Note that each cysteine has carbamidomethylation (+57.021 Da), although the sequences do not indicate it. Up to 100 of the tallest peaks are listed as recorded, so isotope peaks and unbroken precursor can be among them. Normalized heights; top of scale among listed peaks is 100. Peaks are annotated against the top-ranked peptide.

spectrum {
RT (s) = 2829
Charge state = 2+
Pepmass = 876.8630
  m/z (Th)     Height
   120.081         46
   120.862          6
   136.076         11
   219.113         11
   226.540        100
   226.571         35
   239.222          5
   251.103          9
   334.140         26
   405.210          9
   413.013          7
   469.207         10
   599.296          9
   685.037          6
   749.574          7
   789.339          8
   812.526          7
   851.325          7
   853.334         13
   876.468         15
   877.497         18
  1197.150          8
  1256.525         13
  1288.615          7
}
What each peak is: immonium F = 120.08, immonium Y = 136.08, b2+ = 219.11, b3+ = 334.14, y4+ = 405.21, y8-CH4SO+ = 789.34, y8+ = 853.33, y11+ = 1256.53
Sequence: FADYFQQGDM[Oxidation]ESNGK
Match probability: 0.90
Other candidates: none found
Modified residues: oxidation on M10
Intensity explained: 35%
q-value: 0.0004
Neutral mass: 1751.711 Da
Residues the ladder does not order: F1-A2, F5-Q7, G8-E11, S12-K15

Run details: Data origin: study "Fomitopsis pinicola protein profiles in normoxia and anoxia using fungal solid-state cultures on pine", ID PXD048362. The sample was taken from Fomitopsis pinicola. The digestion used trypsin. Recorded on Orbitrap Exploris 480.